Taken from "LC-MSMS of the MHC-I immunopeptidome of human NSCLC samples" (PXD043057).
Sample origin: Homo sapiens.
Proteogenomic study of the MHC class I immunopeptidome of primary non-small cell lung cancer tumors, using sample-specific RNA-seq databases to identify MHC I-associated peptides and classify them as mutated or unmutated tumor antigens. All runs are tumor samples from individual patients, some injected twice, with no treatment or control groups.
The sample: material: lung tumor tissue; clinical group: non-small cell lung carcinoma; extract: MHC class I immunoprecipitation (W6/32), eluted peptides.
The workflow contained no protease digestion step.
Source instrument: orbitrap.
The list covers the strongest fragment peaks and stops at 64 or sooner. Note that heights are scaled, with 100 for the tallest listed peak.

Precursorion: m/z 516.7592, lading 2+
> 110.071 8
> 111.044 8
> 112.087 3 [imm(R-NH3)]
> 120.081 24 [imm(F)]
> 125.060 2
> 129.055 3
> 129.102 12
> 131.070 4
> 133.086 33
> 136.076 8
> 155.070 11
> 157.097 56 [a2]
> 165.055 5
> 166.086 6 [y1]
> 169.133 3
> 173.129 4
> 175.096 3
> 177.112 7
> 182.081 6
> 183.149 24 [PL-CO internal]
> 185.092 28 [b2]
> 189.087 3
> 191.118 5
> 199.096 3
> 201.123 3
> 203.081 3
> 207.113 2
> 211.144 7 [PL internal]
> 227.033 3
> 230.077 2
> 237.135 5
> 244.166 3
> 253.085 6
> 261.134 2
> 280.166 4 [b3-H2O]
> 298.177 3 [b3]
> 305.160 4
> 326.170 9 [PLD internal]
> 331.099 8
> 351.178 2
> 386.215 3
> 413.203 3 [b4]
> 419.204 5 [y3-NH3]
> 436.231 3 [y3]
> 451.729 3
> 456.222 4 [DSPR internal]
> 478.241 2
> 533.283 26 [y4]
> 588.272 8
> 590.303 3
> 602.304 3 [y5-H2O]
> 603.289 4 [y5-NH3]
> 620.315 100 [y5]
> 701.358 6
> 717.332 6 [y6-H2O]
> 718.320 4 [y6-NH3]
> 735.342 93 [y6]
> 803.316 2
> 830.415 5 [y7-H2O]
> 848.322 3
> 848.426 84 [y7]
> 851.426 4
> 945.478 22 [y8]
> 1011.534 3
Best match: SPLDSPRNF
Chance of being right: 99%
PTMs: none
Molecular formula: C45H69N13O15
Monoisotopic mass: 1031.5036 Da
Cleavages seen: 7 of 8